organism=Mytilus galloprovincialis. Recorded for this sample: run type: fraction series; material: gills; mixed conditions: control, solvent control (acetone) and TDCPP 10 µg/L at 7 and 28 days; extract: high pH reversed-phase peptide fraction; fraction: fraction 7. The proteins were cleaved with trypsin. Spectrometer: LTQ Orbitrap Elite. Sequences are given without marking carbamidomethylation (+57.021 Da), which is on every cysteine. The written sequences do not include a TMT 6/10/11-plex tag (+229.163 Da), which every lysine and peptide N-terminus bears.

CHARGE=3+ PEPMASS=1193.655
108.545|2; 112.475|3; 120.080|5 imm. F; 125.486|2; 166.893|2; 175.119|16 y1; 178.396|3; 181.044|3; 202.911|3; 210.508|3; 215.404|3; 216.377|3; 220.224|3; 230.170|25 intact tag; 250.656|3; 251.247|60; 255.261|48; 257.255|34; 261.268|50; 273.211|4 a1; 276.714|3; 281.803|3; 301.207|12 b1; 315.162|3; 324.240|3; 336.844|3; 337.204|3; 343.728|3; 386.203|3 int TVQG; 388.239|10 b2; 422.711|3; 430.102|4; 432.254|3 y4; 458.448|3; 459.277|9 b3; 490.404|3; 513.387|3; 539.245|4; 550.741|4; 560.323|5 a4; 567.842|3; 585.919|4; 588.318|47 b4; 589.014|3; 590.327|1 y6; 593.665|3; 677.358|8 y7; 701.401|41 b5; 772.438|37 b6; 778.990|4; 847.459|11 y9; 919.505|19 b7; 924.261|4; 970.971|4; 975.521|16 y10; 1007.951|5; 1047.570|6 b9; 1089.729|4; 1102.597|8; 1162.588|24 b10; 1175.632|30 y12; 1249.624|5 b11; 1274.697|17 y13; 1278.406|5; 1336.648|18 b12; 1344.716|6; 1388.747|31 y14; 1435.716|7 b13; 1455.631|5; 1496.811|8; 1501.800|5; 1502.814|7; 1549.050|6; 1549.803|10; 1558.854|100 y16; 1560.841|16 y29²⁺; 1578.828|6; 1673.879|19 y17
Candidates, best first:
#1 ASAELAFGADSSVIKDGLNVTVQGISGTGSLR | 99%
Mods: only the fixed ones; Chemical formula: C149[13C]8H262N40[15N]2O52; Monoisotopic mass: 3577.9357 Da; Cleavages seen: 23 of 31; Source protein: Aspartate aminotransferase (MGAL_10B071831, A0A8B6G9A0); Residues: 106-137; Residues the ladder does not order: G8-A9, I14-K15, G17-L18, T21-V22, G24-I25, G27-T28, G29-L31